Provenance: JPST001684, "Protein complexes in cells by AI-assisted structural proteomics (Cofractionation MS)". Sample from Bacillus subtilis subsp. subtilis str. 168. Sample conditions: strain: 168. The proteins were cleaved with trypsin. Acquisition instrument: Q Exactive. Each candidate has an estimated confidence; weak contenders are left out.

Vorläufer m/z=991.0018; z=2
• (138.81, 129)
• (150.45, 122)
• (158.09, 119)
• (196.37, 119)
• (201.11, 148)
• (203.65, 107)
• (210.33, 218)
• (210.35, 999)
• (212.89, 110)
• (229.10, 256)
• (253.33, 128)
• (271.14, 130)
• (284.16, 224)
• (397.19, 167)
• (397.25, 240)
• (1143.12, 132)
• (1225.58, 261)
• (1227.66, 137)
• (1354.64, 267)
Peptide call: MPSVLVETAFITNASDASK, 60%; or something unlisted, 40%
Interpreted peaks: 201.11 [a2], 229.10 [b2], 284.16 [int PSV], 397.19 [b4-18], 397.25 [int PSVL], 1225.58 [y12], 1354.64 [y13]